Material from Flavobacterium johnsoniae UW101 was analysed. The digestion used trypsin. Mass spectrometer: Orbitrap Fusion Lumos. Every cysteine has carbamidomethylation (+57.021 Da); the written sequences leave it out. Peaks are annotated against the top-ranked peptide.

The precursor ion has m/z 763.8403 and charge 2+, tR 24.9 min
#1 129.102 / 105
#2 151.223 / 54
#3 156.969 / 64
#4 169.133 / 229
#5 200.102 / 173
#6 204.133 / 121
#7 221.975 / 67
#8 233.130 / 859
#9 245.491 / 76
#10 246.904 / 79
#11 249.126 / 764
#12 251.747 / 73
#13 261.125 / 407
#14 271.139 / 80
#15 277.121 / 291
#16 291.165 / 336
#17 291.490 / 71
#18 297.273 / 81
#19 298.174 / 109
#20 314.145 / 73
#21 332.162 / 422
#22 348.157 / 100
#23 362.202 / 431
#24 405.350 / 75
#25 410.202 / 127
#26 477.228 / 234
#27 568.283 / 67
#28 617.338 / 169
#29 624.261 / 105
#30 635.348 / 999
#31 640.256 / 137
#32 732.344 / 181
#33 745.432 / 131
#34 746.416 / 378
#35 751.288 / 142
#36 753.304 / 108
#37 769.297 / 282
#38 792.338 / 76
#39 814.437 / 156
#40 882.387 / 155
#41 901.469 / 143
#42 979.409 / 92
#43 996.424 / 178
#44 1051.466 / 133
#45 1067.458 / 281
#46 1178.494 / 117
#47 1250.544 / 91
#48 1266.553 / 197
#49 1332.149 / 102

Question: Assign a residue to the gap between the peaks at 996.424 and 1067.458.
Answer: The gap equals 71.034 and corresponds to alanine (A), which has a residue mass of 71.037.

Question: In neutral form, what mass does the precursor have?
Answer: 1525.666 Da, which is the difference m/z − 1.00728 multiplied by 2.

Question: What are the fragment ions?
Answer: y1-18 = 129.10, internal AQ = 200.10, y2 = 204.13, a2 = 233.13, b2 = 261.13, internal AQA = 271.14, y3 = 291.17, internal QAN = 314.15, b3 = 332.16, y4 = 362.20, y5 = 477.23, y6 = 640.26, y7-18 = 751.29, y7 = 769.30, y8 = 882.39, y9 = 996.42, y10 = 1067.46, y11-17 = 1178.49, y12 = 1266.55

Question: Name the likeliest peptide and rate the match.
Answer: M[Oxidation]IAQANIEM[Dioxidation]DASGK
ID confidence: highly likely, 90%
Could also be: n/a

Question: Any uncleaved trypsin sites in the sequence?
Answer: No, none.